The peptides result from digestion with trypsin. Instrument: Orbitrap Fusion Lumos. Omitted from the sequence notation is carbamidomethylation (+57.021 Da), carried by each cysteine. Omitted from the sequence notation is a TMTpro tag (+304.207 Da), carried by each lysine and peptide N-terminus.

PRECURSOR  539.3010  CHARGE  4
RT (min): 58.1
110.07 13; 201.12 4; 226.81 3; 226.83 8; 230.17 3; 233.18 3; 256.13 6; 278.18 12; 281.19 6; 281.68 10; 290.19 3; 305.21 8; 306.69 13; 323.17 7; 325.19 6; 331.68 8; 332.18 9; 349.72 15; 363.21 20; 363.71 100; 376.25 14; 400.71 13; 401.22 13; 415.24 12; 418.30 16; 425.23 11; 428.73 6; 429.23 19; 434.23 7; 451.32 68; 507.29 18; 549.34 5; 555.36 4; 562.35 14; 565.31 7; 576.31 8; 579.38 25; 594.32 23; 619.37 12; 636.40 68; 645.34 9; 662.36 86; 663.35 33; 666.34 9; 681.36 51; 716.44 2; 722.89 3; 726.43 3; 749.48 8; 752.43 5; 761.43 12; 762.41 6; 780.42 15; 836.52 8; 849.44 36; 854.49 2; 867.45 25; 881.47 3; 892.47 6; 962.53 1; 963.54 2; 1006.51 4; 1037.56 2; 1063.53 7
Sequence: MLPHAHPQDLMQK - very high
Mods: only the fixed ones
Monoisotopic mass: 2153.1735 Da
Precursor mass error: +0.7 ppm
Bond coverage: 6 of 12
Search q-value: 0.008
Peaks accounted for: y1 at 451.32 | y2 at 579.38 | y2(2+) at 290.19 | b2 at 549.34 | b5 at 854.49 | b9(2+) at 666.34 | b10(2+) at 722.89 | y2-17 at 562.35 | y2-17(2+) at 281.68 | imm. H at 110.07 | intact tag at 305.21
Likely interfering peptide: LHGNMVPLNYR, charge 3, m/z 539.97; its peaks: b2 at 555.36 | y4 at 565.31 | y5 at 662.36 | y6 at 761.43 | y7 at 892.47 | y8 at 1006.51 | y9 at 1063.53